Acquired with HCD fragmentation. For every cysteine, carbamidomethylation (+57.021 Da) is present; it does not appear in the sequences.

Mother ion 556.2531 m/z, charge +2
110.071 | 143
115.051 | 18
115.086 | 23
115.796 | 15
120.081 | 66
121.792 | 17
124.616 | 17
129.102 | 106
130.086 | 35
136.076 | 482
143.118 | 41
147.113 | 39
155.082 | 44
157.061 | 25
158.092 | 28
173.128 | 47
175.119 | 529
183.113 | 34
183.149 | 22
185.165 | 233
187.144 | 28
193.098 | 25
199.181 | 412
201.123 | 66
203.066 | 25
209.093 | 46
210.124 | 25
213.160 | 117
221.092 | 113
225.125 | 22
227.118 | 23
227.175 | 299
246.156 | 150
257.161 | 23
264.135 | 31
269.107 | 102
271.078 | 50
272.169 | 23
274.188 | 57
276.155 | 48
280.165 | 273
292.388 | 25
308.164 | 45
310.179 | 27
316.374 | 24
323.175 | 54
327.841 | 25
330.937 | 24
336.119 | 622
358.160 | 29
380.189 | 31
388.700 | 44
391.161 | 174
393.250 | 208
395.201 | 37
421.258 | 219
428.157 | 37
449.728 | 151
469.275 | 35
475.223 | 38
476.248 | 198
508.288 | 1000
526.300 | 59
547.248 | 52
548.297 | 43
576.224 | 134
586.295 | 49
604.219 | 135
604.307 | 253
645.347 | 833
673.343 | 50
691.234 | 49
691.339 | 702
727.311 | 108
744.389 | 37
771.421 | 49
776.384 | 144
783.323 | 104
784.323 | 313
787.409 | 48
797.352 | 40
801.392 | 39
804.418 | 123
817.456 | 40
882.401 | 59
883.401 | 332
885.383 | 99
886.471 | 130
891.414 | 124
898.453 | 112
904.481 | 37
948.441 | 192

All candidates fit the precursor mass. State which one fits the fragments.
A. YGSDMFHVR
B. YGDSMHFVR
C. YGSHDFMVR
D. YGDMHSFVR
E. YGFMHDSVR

Option D. Count of matched b and y ions: 5 for A, 9 for B, 5 for C, 13 for D and 6 for E.

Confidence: confident
Ions assigned: 175.119 (y1), 274.188 (y2), 421.258 (y3), 508.288 (y4), 645.347 (y5), 323.175 (y5++), 776.384 (y6), 388.700 (y6++), 891.414 (y7), 948.441 (y8), 221.092 (b2), 336.119 (b3), 604.219 (b5), 158.092 (y1-NH3), 257.161 (y2-NH3), 193.098 (a2), 576.224 (a5), 547.248 (p-H2O++), 269.107 (int MH), 110.071 (imm H), 120.081 (imm F), 136.076 (imm Y)